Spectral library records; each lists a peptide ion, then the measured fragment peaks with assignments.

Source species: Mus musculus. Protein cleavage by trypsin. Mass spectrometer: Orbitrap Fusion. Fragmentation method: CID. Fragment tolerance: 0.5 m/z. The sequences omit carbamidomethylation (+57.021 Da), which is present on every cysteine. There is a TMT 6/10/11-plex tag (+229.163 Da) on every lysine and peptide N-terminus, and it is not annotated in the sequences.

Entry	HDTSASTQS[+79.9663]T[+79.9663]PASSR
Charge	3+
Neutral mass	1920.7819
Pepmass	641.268
976.36 <41>
878.39 <36>
866.63 <45>
865.34 <127> (y7)
857.31 <32>
828.51 <103> (b6)
822.02 <115> (b13-H2O^2)
787.50 <109> (b12^2)
767.38 <50> (y7-H3PO4)
741.59 <254> (b5)
738.44 <41> (b12-H3PO4^2)
698.21 <32> (y6)
671.49 <60>
670.53 <41>
669.48 <78>
654.47 <50> (b10-H3PO4^2)
652.29 <63>
632.45 <49>
630.40 <42>
629.44 <742>
624.48 <81>
623.43 <146>
617.33 <86>
609.92 <76>
608.72 <999> (parent-H3PO4^3)
606.26 <35>
605.42 <279>
603.07 <413>
602.38 <39>
596.72 <230>
592.17 <306>
591.14 <130> (y10^2)
583.38 <58> (b3)
577.09 <32>
576.07 <626>
573.21 <33>
570.14 <92>
563.96 <162> (b9-H3PO4^2)
548.65 <35>
547.71 <96> (y9^2)
543.14 <38>
542.21 <62>
529.24 <218> (b8^2)
520.31 <127> (b8-H2O^2)
518.24 <87> (y5 13C)
517.22 <238> (y5)
511.95 <37>
511.17 <33>
498.76 <90> (y9-H3PO4^2)
497.22 <131> (y8^2)
493.23 <35>
482.33 <41> (b2)
473.70 <46>
455.99 <85>
447.39 <70>
439.58 <44>
414.70 <43>
405.62 <99>
371.15 <79>
362.35 <49>
350.27 <35> (y3 13C)
349.20 <148> (y3)
326.76 <61>
262.11 <53> (y2)
//
Estimated probability: 85%
Other possibilities: HDTSAST[+79.9663]QST[+79.9663]PASSR [10%]